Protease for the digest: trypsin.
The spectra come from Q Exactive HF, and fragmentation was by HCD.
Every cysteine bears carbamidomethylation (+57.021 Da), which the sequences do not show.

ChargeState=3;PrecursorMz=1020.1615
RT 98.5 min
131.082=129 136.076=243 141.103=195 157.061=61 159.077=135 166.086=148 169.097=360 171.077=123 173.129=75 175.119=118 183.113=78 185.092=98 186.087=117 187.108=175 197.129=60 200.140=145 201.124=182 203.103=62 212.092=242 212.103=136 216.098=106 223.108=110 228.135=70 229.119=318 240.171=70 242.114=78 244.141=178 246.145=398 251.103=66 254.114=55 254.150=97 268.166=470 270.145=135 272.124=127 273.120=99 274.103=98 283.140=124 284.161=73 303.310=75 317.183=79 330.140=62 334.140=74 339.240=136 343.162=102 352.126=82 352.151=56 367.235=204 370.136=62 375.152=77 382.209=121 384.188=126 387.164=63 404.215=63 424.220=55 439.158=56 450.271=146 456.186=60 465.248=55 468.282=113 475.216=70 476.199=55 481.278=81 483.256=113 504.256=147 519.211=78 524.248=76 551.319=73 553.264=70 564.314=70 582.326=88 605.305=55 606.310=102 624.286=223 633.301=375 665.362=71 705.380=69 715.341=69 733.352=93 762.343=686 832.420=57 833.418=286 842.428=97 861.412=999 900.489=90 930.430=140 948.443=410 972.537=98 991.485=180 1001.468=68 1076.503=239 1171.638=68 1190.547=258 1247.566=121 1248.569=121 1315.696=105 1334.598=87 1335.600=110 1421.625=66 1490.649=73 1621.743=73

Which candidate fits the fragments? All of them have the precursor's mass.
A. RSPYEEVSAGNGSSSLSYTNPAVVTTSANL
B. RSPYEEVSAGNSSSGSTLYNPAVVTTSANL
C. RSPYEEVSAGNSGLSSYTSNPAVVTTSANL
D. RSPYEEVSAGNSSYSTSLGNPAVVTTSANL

A, RSPYEEVSAGNGSSSLSYTNPAVVTTSANL. Matched b and y ions: 19 for A, 14 for B, 16 for C and 14 for D.

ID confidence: firm, 99%
Annotation: 136.076 -> immonium Y, 216.098 -> internal SAG, 228.135 -> y2-H2O, 229.119 -> y2-NH3, 244.141 -> b2, 246.145 -> y2, 268.166 -> internal PAV, 273.120 -> internal SAN, 283.140 -> internal NPA, 317.183 -> y3, 330.140 -> internal SAGN, 334.140 -> internal SYT-H2O, 352.151 -> internal SYT, 367.235 -> internal PAVV, 382.209 -> internal NPAV, 384.188 -> internal TNPA, 404.215 -> y4, 468.282 -> internal PAVVT, 504.256 -> b4, 519.211 -> internal PYEE, 605.305 -> a5, 606.310 -> y6, 624.286 -> b12++, 633.301 -> b5, 705.380 -> y7, 762.343 -> b6, 833.418 -> a7, 861.412 -> b7, 930.430 -> b8-H2O, 948.443 -> b8, 972.537 -> y10, 1001.468 -> b9-H2O, 1076.503 -> b10, 1190.547 -> b11, 1247.566 -> b12, 1248.569 -> b12 iso1, 1334.598 -> b13, 1335.600 -> b13 iso1, 1421.625 -> b14, 1490.649 -> b15-H2O, 1621.743 -> b16